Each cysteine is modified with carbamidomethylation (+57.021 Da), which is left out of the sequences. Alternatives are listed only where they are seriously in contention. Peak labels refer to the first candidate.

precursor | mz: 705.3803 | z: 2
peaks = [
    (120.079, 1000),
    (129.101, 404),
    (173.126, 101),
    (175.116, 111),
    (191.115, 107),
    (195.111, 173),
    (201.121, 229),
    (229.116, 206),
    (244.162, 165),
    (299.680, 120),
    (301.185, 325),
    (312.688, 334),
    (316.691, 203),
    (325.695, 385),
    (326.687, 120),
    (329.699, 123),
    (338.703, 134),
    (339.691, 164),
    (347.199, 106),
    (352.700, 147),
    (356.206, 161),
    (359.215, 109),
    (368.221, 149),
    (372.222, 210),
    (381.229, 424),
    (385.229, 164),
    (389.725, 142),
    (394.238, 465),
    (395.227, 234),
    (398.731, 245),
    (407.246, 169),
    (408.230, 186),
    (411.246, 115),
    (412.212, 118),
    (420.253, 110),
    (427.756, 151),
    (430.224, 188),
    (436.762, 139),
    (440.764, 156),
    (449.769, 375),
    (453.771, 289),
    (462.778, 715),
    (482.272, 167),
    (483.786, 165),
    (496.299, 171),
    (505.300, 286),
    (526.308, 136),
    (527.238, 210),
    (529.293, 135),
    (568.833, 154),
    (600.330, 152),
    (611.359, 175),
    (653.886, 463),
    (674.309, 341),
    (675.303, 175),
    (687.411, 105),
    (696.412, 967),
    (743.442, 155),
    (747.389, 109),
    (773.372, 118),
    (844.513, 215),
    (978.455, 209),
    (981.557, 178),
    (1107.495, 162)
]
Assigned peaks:
175.116: y1 +R
743.442: y6
372.222: y6^2
844.513: y7 +T
981.557: y8 +H
229.116: b2 +DL
482.272: y8-18^2
201.121: a2
Match: DLAEHTGVLWLR - 0.90
Modified residues: none
Error: -0.2 ppm
Matched intensity: 10%
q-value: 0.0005
Neutral mass: 1408.746 Da
Residues whose order the peaks leave open: D1-L2, A3-E4, G7-L11

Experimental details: Recorded for this sample: organism: Nicotiana benthamiana. The peptides result from digestion with trypsin. These are HCD spectra acquired on Orbitrap Exploris 480.